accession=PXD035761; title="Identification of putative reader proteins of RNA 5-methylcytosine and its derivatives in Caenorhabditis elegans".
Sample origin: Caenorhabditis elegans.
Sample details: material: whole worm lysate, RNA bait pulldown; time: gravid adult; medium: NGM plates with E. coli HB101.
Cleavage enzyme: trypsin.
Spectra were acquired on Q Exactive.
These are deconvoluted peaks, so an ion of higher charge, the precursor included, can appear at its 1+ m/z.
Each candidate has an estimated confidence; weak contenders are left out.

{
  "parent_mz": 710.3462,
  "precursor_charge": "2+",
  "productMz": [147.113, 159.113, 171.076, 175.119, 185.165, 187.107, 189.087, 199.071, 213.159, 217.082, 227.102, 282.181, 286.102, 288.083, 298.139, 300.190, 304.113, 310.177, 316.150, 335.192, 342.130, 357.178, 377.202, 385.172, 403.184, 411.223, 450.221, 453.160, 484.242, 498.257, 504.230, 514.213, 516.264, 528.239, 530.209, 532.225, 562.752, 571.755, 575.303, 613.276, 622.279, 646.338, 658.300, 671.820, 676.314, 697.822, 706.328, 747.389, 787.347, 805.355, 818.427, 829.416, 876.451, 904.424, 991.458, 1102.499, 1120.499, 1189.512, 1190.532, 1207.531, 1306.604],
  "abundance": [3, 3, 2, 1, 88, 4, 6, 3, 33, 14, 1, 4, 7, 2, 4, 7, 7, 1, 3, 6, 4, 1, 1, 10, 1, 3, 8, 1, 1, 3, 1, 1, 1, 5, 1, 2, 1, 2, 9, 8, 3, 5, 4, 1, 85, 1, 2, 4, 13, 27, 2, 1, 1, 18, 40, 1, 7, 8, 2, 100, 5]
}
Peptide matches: {"IVSESVEPEDSTK": "99%"}
Calculated mass: 1418.6777 Da
Share of listed intensity explained: 88%
Backbone bonds with an ion: 10 of 12
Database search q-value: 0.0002
Order not shown by the fragments: P8-E9, S11-T12
Ion assignments: 1207.531 y11, 185.165 a2, 676.314 y6, 991.458 y9, 213.159 b2, 805.355 y7, 904.424 y8, 217.082 internal SE, 787.347 y7-H2O, 450.221 y4, 1189.512 y11-H2O, 1120.499 y10, 304.113 internal SES, 300.190 b3, 286.102 internal SES-H2O, 189.087 internal ST, 335.192 y3, 1306.604 y12, 187.107 internal VS, 298.139 internal VSE-H2O, 282.181 b3-H2O, 342.130 internal PED, 658.300 y6-H2O, 411.223 b4-H2O, 199.071 internal SE-H2O, 316.150 internal VSE, 159.113 internal VS-CO, 147.113 y1, 498.257 b5-H2O, 171.076 internal ST-H2O, 403.184 y7²⁺, 516.264 b5, 227.102 internal EP, 530.209 internal PEDST